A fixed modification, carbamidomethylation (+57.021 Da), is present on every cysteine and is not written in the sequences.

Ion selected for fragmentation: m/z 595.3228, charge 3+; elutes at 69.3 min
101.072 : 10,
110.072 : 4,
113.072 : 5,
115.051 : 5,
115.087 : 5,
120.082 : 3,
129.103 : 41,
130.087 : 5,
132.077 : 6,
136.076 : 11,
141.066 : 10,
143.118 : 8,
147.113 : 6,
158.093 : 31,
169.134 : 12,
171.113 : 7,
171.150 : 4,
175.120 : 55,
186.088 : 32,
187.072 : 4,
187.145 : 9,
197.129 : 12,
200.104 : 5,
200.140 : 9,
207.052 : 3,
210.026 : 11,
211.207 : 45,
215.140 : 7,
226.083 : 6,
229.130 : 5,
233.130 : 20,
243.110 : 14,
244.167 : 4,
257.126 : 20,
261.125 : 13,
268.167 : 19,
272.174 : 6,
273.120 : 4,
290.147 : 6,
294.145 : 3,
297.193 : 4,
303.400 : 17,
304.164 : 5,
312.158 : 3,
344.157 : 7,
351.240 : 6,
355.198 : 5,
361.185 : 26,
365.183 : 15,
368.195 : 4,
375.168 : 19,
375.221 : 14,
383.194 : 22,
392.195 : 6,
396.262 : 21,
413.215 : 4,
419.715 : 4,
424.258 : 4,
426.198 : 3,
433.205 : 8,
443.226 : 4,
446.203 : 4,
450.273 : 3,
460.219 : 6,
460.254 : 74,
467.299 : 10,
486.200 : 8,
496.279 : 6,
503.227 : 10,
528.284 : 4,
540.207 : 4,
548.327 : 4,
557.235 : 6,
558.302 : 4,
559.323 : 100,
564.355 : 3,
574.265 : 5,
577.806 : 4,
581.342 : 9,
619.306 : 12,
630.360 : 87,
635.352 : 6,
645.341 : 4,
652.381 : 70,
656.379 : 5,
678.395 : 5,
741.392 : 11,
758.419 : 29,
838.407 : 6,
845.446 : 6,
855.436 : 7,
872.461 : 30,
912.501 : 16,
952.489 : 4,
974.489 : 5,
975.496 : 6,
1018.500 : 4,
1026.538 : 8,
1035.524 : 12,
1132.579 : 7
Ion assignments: [(175.120, "y1"), (290.147, "y2"), (361.185, "y3"), (460.254, "y4"), (559.323, "y5"), (630.360, "y6"), (758.419, "y7"), (872.461, "y8"), (1035.524, "y9"), (1132.579, "y10"), (186.088, "b2"), (257.126, "b3"), (581.342, "b6"), (652.381, "b7"), (375.221, "b8(2+)"), (912.501, "b9"), (1026.538, "b10"), (577.806, "b11(2+)"), (273.120, "y2-NH3"), (344.157, "y3-NH3"), (443.226, "y4-NH3"), (741.392, "y7-NH3"), (855.436, "y8-NH3"), (1018.500, "y9-NH3"), (368.195, "b4-NH3"), (233.130, "b5-NH3(2+)"), (635.352, "b7-NH3"), (158.093, "a2"), (229.130, "a3"), (143.118, "internal-VA-CO"), (169.134, "internal-PV-CO"), (171.113, "internal-VA"), (187.072, "internal-AD"), (197.129, "internal-PV"), (200.104, "internal-QA"), (200.140, "internal-AK"), (243.110, "internal-NQ"), (261.125, "internal-PY"), (268.167, "internal-PVA"), (297.193, "internal-AKP"), (375.168, "internal-PYN"), (396.262, "internal-AKPV"), (413.215, "internal-NQAV"), (446.203, "internal-APYN"), (503.227, "internal-PYNQ"), (528.284, "internal-PVAPY"), (574.265, "internal-PYNQA"), (101.072, "imm Q"), (136.076, "imm Y")]
Top candidate: NAAKPVAPYNQAVVADR, 0.99
Calculated mass: 1782.9377 Da
Error: +5.0 ppm
Intensity explained: 69%
Bond coverage: 13 of 16
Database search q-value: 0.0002
Protein: RutC family protein UK114 (UK114, Q9V3W0)
Measured neutral mass: 1782.947 Da
Residues the ladder does not order: N1-A2, K4-V6

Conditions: The analysed material came from Drosophila melanogaster. The digesting enzyme was trypsin. Fragmentation method: HCD.